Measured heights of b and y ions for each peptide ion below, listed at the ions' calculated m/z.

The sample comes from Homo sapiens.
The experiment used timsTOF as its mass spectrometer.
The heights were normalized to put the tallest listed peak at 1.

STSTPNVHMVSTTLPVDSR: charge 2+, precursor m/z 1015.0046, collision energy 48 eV
- peak(573.299, 0.64) [y5]
- peak(686.383, 0.38) [y6]
- peak(787.431, 0.20) [y7]
- peak(824.390, 0.51) [b8]
- peak(888.479, 0.57) [y8]
- peak(975.511, 0.39) [y9]
- peak(1054.499, 0.38) [b10]
- peak(1205.620, 1.00) [y11]
- peak(1342.678, 0.41) [y12]

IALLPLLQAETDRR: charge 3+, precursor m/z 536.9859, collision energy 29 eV
- peak(298.213, 0.18) [b3]
- peak(331.220, 0.28) [y2]
- peak(411.297, 0.12) [b4]
- peak(438.220, 0.36) [y7++]
- peak(494.762, 0.30) [y8++]
- peak(547.295, 0.19) [y4]
- peak(551.304, 0.25) [y9++]
- peak(599.831, 1.00) [y10++]
- peak(656.373, 0.42) [y11++]
- peak(676.337, 0.21) [y5]
- peak(712.915, 0.25) [y12++]
- peak(717.919, 0.03) [b13++]
- peak(734.517, 0.06) [b7]
- peak(747.374, 0.22) [y6]
- peak(748.433, 0.68) [y13++]
- peak(875.433, 0.10) [y7]
- peak(988.517, 0.03) [y8]

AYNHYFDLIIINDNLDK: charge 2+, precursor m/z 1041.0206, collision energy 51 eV
- peak(486.210, 0.65) [b4]
- peak(489.267, 0.74) [y4]
- peak(604.294, 0.66) [y5]
- peak(649.273, 1.00) [b5]
- peak(718.337, 0.84) [y6]
- peak(831.421, 0.85) [y7]
- peak(911.368, 0.41) [b7]
- peak(944.505, 0.54) [y8]
- peak(1024.452, 0.42) [b8]
- peak(1057.589, 0.87) [y9]

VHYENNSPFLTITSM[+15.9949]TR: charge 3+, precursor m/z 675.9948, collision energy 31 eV
- peak(400.198, 0.44) [b3]
- peak(422.683, 1.00) [b7++]
- peak(510.234, 0.22) [y4]
- peak(529.241, 0.67) [b4]
- peak(544.743, 0.79) [b9++]
- peak(591.813, 0.58) [y10++]
- peak(611.282, 0.86) [y5]
- peak(643.283, 0.68) [b5]
- peak(651.809, 0.68) [b11++]
- peak(708.351, 0.82) [b12++]
- peak(724.366, 0.57) [y6]
- peak(757.326, 0.17) [b6]
- peak(825.413, 0.69) [y7]
- peak(844.358, 0.82) [b7]
- peak(938.498, 0.56) [y8]
- peak(1085.566, 0.42) [y9]
- peak(1088.480, 0.22) [b9]
- peak(1182.619, 0.37) [y10]

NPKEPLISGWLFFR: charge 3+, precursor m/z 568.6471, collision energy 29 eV
- peak(396.734, 0.61) [b7++]
- peak(469.241, 0.64) [b4]
- peak(469.256, 1.00) [y3]
- peak(561.801, 0.86) [b10++]
- peak(566.293, 0.35) [b5]
- peak(582.340, 0.54) [y4]
- peak(679.377, 0.71) [b6]
- peak(768.419, 0.53) [y5]
- peak(792.461, 0.72) [b7]
- peak(825.441, 0.42) [y6]
- peak(912.473, 0.36) [y7]
- peak(1025.557, 0.46) [y8]

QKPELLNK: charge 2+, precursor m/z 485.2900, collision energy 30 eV
- peak(257.161, 0.10) [b2]
- peak(261.156, 0.18) [y2]
- peak(374.240, 0.10) [y3]
- peak(483.256, 0.09) [b4]
- peak(487.324, 0.19) [y4]
- peak(616.366, 0.10) [y5]
- peak(713.419, 1.00) [y6]
- peak(823.467, 0.01) [b7]
- peak(841.514, 0.05) [y7]

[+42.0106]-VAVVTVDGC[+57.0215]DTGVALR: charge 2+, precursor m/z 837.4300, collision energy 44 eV
- peak(312.192, 0.62) [b3]
- peak(411.260, 1.00) [b4]
- peak(611.376, 0.30) [b6]
- peak(726.403, 0.34) [b7]
- peak(943.455, 0.24) [b9]
- peak(948.457, 0.27) [y9]
- peak(1063.484, 0.36) [y10]
- peak(1263.600, 0.21) [y12]
- peak(1362.668, 0.15) [y13]

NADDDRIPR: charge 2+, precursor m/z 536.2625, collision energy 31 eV
- peak(272.172, 0.36) [y2]
- peak(301.114, 1.00) [b3]
- peak(385.256, 0.59) [y3]
- peak(531.168, 0.89) [b5]
- peak(541.357, 0.48) [y4]
- peak(687.269, 0.36) [b6]
- peak(771.411, 0.60) [y6]
- peak(800.353, 0.59) [b7]
- peak(886.438, 0.25) [y7]
- peak(897.406, 0.19) [b8]

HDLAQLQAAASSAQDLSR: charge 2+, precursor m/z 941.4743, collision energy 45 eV
- peak(253.093, 0.44) [b2]
- peak(366.177, 0.57) [b3]
- peak(375.235, 1.00) [y3]
- peak(437.214, 0.56) [b4]
- peak(565.273, 0.45) [b5]
- peak(776.390, 0.71) [y7]

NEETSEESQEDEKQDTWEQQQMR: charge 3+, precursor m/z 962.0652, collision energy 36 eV
- peak(306.159, 0.45) [y2]
- peak(373.135, 0.63) [b3]
- peak(474.183, 0.71) [b4]
- peak(561.215, 1.00) [b5]
- peak(562.277, 0.41) [y4]
- peak(690.258, 0.45) [b6]
- peak(690.335, 0.73) [y5]
- peak(739.346, 0.76) [y11++]
- peak(803.868, 0.36) [y12++]
- peak(819.300, 0.41) [b7]
- peak(819.378, 0.55) [y6]
- peak(832.332, 0.64) [b14++]
- peak(889.845, 0.49) [b15++]
- peak(925.902, 0.74) [y14++]
- peak(940.369, 0.51) [b16++]
- peak(989.932, 0.55) [y15++]
- peak(1005.457, 0.22) [y7]
- peak(1033.409, 0.59) [b17++]
- peak(1033.448, 0.62) [y16++]
- peak(1097.930, 0.27) [b18++]
- peak(1162.490, 0.80) [y18++]
- peak(1206.006, 0.51) [y19++]
- peak(1256.530, 0.74) [y20++]
- peak(1321.051, 0.49) [y21++]
- peak(1349.590, 0.39) [y10]

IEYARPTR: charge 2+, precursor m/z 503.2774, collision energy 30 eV
- peak(243.134, 0.61) [b2]
- peak(373.219, 1.00) [y3]
- peak(406.197, 0.51) [b3]
- peak(477.234, 0.66) [b4]
- peak(529.320, 0.64) [y4]
- peak(600.358, 0.36) [y5]
- peak(633.336, 0.65) [b5]
- peak(730.388, 0.91) [b6]
- peak(763.421, 0.82) [y6]
- peak(831.436, 0.44) [b7]
- peak(892.464, 0.59) [y7]

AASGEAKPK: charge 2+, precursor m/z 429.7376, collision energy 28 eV
- peak(244.166, 0.32) [y2]
- peak(372.261, 0.41) [y3]
- peak(416.178, 0.31) [b5]
- peak(443.298, 0.53) [y4]
- peak(572.340, 0.17) [y5]
- peak(629.362, 0.41) [y6]
- peak(716.394, 1.00) [y7]
- peak(787.431, 0.81) [y8]

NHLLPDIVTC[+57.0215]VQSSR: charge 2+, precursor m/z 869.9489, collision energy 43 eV
- peak(252.109, 0.23) [b2]
- peak(349.183, 0.23) [y3]
- peak(365.193, 0.79) [b3]
- peak(478.277, 1.00) [b4]
- peak(576.310, 0.06) [y5]
- peak(690.357, 0.21) [b6]
- peak(803.441, 0.13) [b7]
- peak(837.388, 0.22) [y7]
- peak(902.509, 0.21) [b8]
- peak(936.457, 0.11) [y8]
- peak(1003.557, 0.02) [b9]
- peak(1049.541, 0.16) [y9]
- peak(1164.568, 0.05) [y10]
- peak(1261.620, 0.19) [y11]
- peak(1262.656, 0.43) [b11]
- peak(1374.705, 0.07) [y12]
- peak(1487.789, 0.18) [y13]

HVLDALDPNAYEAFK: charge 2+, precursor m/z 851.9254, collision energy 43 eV
- peak(237.135, 0.56) [b2]
- peak(465.246, 0.32) [b4]
- peak(494.261, 0.44) [y4]
- peak(536.283, 0.50) [b5]
- peak(649.367, 1.00) [b6]
- peak(657.324, 0.50) [y5]
- peak(728.361, 0.48) [y6]
- peak(764.394, 0.76) [b7]
- peak(861.446, 0.66) [b8]
- peak(939.457, 0.57) [y8]
- peak(1046.526, 0.21) [b10]
- peak(1054.484, 0.17) [y9]
- peak(1167.568, 0.42) [y10]
- peak(1238.605, 0.37) [y11]
- peak(1353.632, 0.14) [y12]
- peak(1466.716, 0.19) [y13]